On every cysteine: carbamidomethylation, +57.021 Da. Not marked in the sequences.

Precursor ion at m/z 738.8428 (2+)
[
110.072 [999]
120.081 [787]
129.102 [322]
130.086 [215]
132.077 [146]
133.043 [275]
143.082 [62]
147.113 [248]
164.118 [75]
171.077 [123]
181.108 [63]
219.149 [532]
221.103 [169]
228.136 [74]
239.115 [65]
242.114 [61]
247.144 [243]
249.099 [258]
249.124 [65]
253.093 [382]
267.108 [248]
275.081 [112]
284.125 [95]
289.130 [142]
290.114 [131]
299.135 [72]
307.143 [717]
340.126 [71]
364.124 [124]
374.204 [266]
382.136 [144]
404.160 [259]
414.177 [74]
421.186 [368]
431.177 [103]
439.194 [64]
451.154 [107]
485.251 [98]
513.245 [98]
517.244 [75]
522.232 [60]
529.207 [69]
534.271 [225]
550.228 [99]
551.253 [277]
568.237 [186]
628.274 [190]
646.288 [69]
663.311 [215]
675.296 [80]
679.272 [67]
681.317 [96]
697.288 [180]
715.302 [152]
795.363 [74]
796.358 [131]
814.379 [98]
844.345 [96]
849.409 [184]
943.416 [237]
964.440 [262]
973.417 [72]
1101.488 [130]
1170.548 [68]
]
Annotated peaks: 110.072 -> imm H | 120.081 -> imm F | 307.143 -> y2 | 219.149 -> a2 | 253.093 -> int(HD) | 421.186 -> y3 | 129.102 -> y1-H2O | 551.253 -> y9++ | 133.043 -> imm C(cam) | 964.440 -> y8 | 404.160 -> y3-NH3 | 249.099 -> int(EH-H2O) | 267.108 -> int(EH) | 147.113 -> y1 | 247.144 -> b2 | 943.416 -> b8 | 534.271 -> y4 | 663.311 -> y5 | 130.086 -> y1-NH3 | 628.274 -> b5 | 849.409 -> y7 | 697.288 -> b6-H2O | 715.302 -> b6 | 382.136 -> int(EHD) | 289.130 -> y2-H2O | 290.114 -> y2-NH3 | 796.358 -> b7-H2O | 364.124 -> int(EHD-H2O) | 275.081 -> int(NC) | 431.177 -> int(DSVE) | 485.251 -> a4 | 513.245 -> b4 | 814.379 -> b7 | 517.244 -> y4-NH3 | 414.177 -> int(FEH) | 228.136 -> int(LN) | 340.126 -> int(HDS) | 529.207 -> int(FEHD) | 646.288 -> y5-NH3 | 1170.548 -> b10 | 239.115 -> int(EH-CO) | 439.194 -> int(HDSV)
Shortlist:
1. VFEHDSVELNCK: secure
Precursor mass error: -0.3 ppm
Intensity explained: 81%
Order not shown by the fragments: V1-F2

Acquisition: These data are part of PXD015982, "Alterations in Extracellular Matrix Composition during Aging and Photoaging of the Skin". The sample comes from Homo sapiens. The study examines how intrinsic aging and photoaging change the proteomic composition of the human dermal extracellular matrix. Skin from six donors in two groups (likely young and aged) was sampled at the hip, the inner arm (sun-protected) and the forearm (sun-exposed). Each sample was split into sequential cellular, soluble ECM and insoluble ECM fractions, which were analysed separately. Sample details: material: skin, hip; extract: cellular fraction (NaCl/CHAPS). Enzymatic digestion was performed using trypsin. Spectra were acquired on LTQ Orbitrap Velos.